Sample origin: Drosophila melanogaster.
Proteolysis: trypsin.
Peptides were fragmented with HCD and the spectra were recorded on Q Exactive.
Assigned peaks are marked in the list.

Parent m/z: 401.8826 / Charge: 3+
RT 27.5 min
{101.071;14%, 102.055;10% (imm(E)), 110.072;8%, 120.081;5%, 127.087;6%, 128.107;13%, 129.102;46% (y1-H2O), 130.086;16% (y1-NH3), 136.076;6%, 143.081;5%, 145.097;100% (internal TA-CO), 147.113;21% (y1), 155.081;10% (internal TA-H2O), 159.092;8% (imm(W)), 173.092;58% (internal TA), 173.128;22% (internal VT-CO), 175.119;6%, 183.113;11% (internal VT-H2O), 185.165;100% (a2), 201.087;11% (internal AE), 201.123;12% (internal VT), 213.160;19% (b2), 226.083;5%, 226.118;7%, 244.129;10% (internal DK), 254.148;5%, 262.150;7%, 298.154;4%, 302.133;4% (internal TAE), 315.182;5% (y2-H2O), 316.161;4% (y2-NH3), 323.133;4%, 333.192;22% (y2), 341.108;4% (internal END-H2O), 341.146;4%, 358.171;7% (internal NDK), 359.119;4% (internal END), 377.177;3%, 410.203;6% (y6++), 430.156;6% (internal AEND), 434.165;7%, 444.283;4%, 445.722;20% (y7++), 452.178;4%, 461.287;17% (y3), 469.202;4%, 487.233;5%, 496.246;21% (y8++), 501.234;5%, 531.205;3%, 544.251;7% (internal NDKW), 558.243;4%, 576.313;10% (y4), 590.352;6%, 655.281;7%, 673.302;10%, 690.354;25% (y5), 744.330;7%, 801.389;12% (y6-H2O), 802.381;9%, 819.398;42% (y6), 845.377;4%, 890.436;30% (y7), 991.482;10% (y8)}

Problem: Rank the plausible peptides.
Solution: IVTAENDKWK
Match confidence: 99%